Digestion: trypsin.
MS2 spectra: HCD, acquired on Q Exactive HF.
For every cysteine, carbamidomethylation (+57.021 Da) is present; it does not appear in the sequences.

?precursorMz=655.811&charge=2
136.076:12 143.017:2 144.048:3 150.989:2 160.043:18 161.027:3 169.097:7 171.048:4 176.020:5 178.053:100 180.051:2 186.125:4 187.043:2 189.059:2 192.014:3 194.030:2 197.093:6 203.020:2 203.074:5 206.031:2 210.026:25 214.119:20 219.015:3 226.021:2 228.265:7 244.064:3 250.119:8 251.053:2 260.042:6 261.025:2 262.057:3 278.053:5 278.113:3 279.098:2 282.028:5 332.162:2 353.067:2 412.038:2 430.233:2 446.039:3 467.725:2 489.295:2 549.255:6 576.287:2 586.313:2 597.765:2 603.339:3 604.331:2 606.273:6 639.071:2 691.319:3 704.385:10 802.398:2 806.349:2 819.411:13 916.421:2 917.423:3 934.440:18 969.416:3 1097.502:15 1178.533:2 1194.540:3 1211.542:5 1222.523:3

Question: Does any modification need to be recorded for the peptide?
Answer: No, there is none to report.

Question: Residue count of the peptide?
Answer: 10 residues in total.

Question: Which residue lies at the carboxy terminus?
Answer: The residue is lysine (K).

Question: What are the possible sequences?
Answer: VNYDKDNWEK (good)

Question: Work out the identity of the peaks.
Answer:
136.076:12[imm(Y)] 143.017:2[none] 144.048:3[none] 150.989:2[none] 160.043:18[none] 161.027:3[none] 169.097:7[none] 171.048:4[none] 176.020:5[none] 178.053:100[none] 180.051:2[none] 186.125:4[a2] 187.043:2[none] 189.059:2[none] 192.014:3[none] 194.030:2[none] 197.093:6[b2-NH3] 203.020:2[none] 203.074:5[none] 206.031:2[none] 210.026:25[none] 214.119:20[b2] 219.015:3[none] 226.021:2[none] 228.265:7[none] 244.064:3[none] 250.119:8[none] 251.053:2[none] 260.042:6[none] 261.025:2[none] 262.057:3[none] 278.053:5[none] 278.113:3[none] 279.098:2[none] 282.028:5[none] 332.162:2[none] 353.067:2[none] 412.038:2[none] 430.233:2[none] 446.039:3[none] 467.725:2[y7²⁺] 489.295:2[none] 549.255:6[y8²⁺] 576.287:2[y4] 586.313:2[none] 597.765:2[y9-NH3²⁺] 603.339:3[none] 604.331:2[none] 606.273:6[y9²⁺] 639.071:2[none] 691.319:3[y5] 704.385:10[none] 802.398:2[y6-NH3] 806.349:2[none] 819.411:13[y6] 916.421:2[y7-H2O] 917.423:3[y7-NH3] 934.440:18[y7] 969.416:3[none] 1097.502:15[y8] 1178.533:2[none] 1194.540:3[y9-NH3] 1211.542:5[y9] 1222.523:3[none]

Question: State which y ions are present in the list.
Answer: y4, y5, y6, y7, y8 and y9.

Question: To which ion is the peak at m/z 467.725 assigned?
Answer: m/z 467.725 is labelled y7²⁺, which refers to the last 7 residues (DKDNWEK), charge 2+.